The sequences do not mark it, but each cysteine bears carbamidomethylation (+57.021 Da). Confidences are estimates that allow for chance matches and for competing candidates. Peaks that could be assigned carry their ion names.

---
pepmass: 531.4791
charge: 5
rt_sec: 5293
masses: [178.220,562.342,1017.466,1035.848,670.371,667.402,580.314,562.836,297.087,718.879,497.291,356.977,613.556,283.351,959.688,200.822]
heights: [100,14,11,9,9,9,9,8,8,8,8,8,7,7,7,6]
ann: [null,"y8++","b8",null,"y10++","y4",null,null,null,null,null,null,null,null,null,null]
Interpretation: FVELHFDELPSSELETILHK(+114.04)R
Probability correct: 60%
Runners-up: other [40%]

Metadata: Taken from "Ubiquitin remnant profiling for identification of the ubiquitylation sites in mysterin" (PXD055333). The sample material stems from Homo sapiens. The sample: strain: HEK293T; material: cells; genotype: mysterin ATPase mutant (K2426A/K2775A) overexpression; extract: K-ε-GG ubiquitin remnant peptide enrichment. Proteins were proteolysed with trypsin. Setup: Orbitrap Fusion Lumos, HCD.